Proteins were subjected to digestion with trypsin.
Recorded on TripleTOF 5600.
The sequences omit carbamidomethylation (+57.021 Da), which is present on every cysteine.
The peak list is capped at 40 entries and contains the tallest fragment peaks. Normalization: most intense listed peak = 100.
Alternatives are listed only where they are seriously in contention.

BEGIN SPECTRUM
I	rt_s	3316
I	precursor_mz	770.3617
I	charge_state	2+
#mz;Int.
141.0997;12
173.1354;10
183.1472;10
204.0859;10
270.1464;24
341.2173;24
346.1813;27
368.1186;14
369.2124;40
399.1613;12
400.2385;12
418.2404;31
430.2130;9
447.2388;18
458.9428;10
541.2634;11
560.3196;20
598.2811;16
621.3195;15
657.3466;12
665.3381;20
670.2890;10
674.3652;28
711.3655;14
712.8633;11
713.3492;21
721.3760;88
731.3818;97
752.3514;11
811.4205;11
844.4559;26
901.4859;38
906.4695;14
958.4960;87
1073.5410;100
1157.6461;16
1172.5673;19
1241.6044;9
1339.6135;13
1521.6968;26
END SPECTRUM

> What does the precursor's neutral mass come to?
It is 1538.709 Da, since (m/z − 1.00728) × 2 gives that value.

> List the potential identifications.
{"SLS(ph)VDGGLGNLTGNR": "90%", "S(ph)LSVDGGLGNLTGNR": "5%"}
Same sequence; the site is what is uncertain.

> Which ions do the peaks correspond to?
346.1813,y3
447.2388,y4
560.3196,y5
674.3652,y6
731.3818,y7
844.4559,y8
901.4859,y9
958.4960,y10
1073.5410,y11
1339.6135,y13
368.1186,b3
430.2130,y4-NH3
1241.6044,y13-H3PO4
621.3195,y13-H3PO4 2+
270.1464,b3-H3PO4
369.2124,b4-H3PO4
541.2634,b6-H3PO4
598.2811,b7-H3PO4
711.3655,b8-H3PO4
721.3760,parent-H3PO4 2+

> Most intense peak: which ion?
m/z 1073.5410: y11, the last 11 residues (DGGLGNLTGNR), charge 1+.